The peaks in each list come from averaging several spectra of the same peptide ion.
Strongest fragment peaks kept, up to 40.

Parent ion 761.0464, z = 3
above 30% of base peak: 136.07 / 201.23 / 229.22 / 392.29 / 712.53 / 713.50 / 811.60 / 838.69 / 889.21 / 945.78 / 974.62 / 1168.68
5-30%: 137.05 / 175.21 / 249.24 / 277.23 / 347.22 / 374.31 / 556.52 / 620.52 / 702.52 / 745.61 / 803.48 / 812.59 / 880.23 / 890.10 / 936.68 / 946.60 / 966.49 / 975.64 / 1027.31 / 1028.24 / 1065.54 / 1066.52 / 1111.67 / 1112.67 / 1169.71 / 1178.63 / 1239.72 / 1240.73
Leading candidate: DLYITGESYAGHYVPQLAQR, almost certain, 99%
Residues whose order the peaks leave open: D1-L2, G6-E7, S8-Y9, P15-L17, A18-Q19
Labelled peaks:
712.53: y6
136.07: imm(Y)
889.21: y16²⁺
201.23: a2
974.62: y8
838.69: y15²⁺
945.78: y17²⁺
229.22: b2
811.60: y7
392.29: b3
713.50: y6 M+1
1168.68: y10
1027.31: y18²⁺
745.61: y13²⁺
1111.67: y9
975.64: y8 M+1
1239.72: y11
1169.71: y10 M+1
812.59: y7 M+1
880.23: y16-H2O²⁺
374.31: y3
1240.73: y11 M+1
936.68: y17-H2O²⁺
175.21: y1
556.52: y9²⁺
620.52: y11²⁺
1112.67: y9 M+1

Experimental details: The sample derives from Zea mays. Precursors were fragmented using HCD. Fragment m/z values are accurate only to about 0.5.